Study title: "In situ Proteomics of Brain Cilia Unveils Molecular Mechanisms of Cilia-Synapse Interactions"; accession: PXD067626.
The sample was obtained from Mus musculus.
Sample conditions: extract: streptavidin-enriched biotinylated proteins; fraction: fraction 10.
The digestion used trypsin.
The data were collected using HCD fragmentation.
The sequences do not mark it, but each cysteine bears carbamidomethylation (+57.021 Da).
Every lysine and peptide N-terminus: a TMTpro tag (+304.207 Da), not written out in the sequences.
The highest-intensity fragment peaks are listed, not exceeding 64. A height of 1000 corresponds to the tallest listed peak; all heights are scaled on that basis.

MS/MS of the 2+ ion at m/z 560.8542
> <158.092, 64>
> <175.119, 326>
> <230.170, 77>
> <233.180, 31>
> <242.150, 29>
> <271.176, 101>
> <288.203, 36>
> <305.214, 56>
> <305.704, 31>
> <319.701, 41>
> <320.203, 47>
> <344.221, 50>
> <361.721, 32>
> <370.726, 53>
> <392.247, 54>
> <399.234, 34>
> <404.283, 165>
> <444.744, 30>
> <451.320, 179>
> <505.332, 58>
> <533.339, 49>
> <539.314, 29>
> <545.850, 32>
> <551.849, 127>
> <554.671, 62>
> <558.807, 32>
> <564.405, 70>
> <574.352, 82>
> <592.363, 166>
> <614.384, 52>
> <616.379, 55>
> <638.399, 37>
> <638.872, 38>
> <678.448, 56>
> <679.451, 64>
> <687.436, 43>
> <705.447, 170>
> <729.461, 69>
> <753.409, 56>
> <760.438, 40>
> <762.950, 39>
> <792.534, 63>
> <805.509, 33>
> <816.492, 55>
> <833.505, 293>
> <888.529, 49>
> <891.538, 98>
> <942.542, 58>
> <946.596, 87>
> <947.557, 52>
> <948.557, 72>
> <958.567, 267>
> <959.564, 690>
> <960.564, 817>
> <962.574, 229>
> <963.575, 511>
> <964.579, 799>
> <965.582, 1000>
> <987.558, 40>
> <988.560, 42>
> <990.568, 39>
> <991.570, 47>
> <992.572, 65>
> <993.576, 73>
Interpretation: SLSLQLR
How sure: weak
Alternative assignments: SISIQIR (weak)
Observed mass: 1119.694 Da
Fragment ions, assuming the first: 158.092 (y1-NH3), 175.119 (y1), 271.176 (y2-NH3), 288.203 (y2), 305.214 (intact tag), 392.247 (b1), 399.234 (y3-NH3), 505.332 (b2), 551.849 (p-H2O^2), 574.352 (b3-H2O), 592.363 (b3), 616.379 (y5), 687.436 (b4-H2O), 705.447 (b4), 729.461 (y6), 805.509 (a5), 833.505 (b5), 946.596 (b6)